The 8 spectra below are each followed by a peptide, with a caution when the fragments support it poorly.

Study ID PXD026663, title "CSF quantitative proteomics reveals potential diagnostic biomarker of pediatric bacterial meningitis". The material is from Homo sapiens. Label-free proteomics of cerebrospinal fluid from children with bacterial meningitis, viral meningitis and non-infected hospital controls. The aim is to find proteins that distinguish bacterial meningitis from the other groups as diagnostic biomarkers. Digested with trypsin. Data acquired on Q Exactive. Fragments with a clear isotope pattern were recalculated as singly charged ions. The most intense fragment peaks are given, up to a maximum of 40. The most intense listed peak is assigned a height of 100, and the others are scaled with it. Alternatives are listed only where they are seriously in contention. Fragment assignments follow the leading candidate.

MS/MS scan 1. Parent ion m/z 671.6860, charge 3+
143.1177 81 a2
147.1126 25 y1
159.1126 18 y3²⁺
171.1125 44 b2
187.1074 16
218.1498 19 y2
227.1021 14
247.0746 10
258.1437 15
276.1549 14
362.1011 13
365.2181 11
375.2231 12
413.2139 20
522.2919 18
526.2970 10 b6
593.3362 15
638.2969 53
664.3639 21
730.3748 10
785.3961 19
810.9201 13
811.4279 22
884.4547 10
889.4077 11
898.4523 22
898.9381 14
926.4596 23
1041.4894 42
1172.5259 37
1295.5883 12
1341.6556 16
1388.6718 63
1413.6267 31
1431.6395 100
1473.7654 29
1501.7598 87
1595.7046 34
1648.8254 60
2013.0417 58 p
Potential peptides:
1) AVNAIGVSEPSEISENVVAK - 35%

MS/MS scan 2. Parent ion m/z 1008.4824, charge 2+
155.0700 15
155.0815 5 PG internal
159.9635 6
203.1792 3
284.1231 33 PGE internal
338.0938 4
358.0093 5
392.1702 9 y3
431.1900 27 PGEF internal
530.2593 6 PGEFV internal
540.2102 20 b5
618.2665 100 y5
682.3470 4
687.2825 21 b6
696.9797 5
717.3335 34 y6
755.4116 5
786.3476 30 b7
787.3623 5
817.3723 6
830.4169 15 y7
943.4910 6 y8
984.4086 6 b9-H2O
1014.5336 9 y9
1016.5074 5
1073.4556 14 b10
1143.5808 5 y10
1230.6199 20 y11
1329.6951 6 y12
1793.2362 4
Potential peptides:
1) C(+39.99)LPGEFVSEALLVPEGC(+57.02)R - 70%

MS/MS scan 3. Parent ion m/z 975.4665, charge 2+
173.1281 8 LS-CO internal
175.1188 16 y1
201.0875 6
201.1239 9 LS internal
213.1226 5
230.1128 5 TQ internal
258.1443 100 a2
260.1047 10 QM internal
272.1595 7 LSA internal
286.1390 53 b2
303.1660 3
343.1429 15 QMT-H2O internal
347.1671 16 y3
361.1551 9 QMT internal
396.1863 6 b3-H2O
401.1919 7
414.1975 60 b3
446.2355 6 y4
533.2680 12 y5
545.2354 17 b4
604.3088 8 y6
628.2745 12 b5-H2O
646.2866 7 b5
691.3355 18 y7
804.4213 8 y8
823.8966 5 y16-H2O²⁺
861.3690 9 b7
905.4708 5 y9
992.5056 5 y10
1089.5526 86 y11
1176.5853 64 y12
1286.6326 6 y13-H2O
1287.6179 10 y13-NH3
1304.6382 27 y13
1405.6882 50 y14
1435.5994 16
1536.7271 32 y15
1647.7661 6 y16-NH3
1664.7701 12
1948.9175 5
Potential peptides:
1) (+57.02)-DIQMTQSPSTLSASVGDR - 65%
2) D(+57.02)IQMTQSPSTLSASVGDR - 10%

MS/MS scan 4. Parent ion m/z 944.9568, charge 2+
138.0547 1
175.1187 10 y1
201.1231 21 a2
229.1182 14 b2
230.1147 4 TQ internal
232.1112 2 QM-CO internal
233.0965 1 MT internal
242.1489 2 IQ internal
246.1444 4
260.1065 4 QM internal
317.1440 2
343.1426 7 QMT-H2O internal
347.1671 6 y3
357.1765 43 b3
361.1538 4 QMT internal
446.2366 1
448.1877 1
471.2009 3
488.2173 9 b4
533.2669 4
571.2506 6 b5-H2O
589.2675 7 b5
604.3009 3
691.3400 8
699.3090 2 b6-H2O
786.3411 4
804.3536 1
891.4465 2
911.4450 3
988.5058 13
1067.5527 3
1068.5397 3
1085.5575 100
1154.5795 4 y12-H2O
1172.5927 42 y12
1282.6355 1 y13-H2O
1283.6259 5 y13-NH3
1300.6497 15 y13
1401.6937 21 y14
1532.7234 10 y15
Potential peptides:
1) DIQMTQT(-18.01)PSSLSASLGDR - 10%
2) DIQMTQTPS(-18.01)SLSASLGDR - 5%
3) DIQMTQTPSS(-18.01)LSASLGDR - 5%
4) DIQMTQTPSSLS(-18.01)ASLGDR - 5%

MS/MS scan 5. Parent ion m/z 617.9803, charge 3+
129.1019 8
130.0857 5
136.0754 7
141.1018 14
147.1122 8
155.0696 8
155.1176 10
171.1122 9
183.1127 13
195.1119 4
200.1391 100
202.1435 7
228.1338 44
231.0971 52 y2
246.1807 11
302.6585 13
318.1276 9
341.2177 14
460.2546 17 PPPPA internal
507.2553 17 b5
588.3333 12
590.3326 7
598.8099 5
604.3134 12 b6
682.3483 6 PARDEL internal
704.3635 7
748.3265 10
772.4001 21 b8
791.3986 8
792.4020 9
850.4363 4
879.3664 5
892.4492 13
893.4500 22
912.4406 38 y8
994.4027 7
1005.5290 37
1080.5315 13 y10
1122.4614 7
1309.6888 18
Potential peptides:
1) SPQPPPPAPAPARDELPD - 85%
Molecular formula: C82H126N22O27; Bond coverage: 5 of 17; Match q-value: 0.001; Protein match: Neurosecretory protein VGF (VGF, O15240); Position in protein: 505-522; Cleavage: one end was not made by the enzyme; Stretches of unproven order: S1-P5, P7-A8, P9-A10, P11-L16, P17-D18

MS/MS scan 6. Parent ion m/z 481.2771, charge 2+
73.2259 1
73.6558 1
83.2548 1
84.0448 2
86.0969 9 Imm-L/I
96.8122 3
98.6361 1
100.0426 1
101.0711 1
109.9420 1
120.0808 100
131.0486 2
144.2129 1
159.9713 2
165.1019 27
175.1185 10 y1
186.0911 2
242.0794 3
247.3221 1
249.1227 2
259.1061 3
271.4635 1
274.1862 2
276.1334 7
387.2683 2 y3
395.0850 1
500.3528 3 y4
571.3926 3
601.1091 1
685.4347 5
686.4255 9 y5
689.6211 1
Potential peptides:
1) TSSWLVLR - 75%

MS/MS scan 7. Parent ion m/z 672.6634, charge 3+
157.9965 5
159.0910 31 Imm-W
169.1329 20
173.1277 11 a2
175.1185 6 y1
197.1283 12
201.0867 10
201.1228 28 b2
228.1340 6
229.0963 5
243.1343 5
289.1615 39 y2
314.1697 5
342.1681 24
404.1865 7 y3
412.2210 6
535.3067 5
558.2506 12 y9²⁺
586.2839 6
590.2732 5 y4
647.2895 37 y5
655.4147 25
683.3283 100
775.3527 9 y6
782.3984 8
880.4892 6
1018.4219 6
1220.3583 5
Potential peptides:
1) ISIKPTC(+57.02)TPGWQGWN(+0.98)NR - 95%
Molecular formula: C89H134N26O26S; Bond coverage: 8 of 16; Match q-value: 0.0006; Protein match: Calsyntenin-1 (CLSTN1, O94985); Position in protein: 255-271; Stretches of unproven order: I1-S2, I3-T8, P9-W11

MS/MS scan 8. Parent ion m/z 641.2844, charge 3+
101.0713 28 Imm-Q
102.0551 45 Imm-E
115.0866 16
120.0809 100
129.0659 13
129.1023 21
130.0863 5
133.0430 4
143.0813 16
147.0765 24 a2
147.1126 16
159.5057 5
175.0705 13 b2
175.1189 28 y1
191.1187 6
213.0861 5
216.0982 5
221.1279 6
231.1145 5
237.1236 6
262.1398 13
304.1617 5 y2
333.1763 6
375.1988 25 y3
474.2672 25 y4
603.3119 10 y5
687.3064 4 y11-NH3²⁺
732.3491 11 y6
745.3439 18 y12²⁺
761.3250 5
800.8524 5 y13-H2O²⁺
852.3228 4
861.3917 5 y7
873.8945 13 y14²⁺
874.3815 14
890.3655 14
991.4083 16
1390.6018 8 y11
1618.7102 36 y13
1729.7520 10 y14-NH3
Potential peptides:
1) SSQEVRDEEEEEVAER with an M+1 precursor - 99%
Molecular formula: C75H121N23O36; Bond coverage: 11 of 15; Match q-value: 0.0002; Protein match: Coiled-coil domain-containing glutamate-rich protein 2 (CCER2, I3L3R5); Position in protein: 96-111; Stretches of unproven order: R6-E9